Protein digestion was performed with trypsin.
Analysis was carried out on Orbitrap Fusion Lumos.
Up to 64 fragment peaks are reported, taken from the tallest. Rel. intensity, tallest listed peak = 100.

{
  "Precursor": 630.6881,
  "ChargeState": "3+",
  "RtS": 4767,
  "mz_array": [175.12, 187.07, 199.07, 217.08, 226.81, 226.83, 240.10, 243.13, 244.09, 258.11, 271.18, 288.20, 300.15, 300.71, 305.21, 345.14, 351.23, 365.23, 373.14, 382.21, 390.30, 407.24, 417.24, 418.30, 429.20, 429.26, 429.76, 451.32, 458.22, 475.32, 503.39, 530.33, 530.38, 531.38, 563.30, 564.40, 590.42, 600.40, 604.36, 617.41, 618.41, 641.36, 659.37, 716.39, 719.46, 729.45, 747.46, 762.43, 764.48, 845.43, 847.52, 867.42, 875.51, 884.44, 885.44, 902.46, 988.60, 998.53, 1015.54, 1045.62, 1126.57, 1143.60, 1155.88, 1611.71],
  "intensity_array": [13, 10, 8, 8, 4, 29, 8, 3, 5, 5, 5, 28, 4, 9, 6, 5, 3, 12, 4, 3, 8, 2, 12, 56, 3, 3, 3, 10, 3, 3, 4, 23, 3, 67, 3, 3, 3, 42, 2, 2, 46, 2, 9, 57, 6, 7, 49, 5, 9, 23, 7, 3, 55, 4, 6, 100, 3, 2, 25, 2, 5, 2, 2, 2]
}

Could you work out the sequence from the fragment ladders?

The precursor appears at m/z 630.6881 with charge 3+; its neutral mass is 1889.042 Da.

y-ion series, C-terminus onward, starting at 19.018 (water plus a proton):
y1 175.12: +156.10 = R
y2 288.20: +113.08 = L/I
y3 417.24: +129.04 = E
y4 530.33: +113.09 = L/I
y5 659.37: +129.04 = E
y6 716.39: +57.02 = G
y7 845.43: +129.04 = E
y8 902.46: +57.03 = G
y9 1015.54: +113.08 = L/I
y10 1143.60: +128.06 = Q
Last y ion to whole peptide (MH+): 746.45 = an unread stretch

With a proton (1.007) as the starting point, the b ladder from the N-terminus reads:
b1 418.30: +417.29 = L/I with the terminal +304.21
b2 531.38: +113.08 = L/I
b3 618.41: +87.03 = S
b4 747.46: +129.05 = E
b5 875.51: +128.05 = Q
b6 988.60: +113.09 = L/I
b7 1045.62: +57.02 = G

(tmtpro)-LLSEQLGEGEIELR is the matched peptide, and its calculated mass is 1889.043 Da. The steps do not tell L from I, so the letters chosen there are not shown by the ladders.

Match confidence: 99%
Fragment assignments:
y8	902.46
b2	531.38
y6	716.39
b1	418.30
b5	875.51
b4	747.46
b3	618.41
b3-H2O	600.40
y2	288.20
y9	1015.54
y4	530.33
y7	845.43
y1	175.12
y3	417.24
int. GE	187.07
y5	659.37
int. SE	217.08
int. EQ-H2O	240.10
int. SE-H2O	199.07
a1	390.30
a5	847.52
b4-H2O	729.45
a4	719.46
cleaved tag	305.21
int. SEQ	345.14
y2-NH3	271.18
int. EQ	258.11
int. GEG	244.09
y10-NH3	1126.57
int. GEGE	373.14
y8-H2O	884.44
int. LGE	300.15
a2	503.39
int. EGEI	429.20
int. EI	243.13
int. LSEQ	458.22
b6	988.60
y10-H2O++	563.30
a3	590.42
y10	1143.60
y5-H2O	641.36
b7	1045.62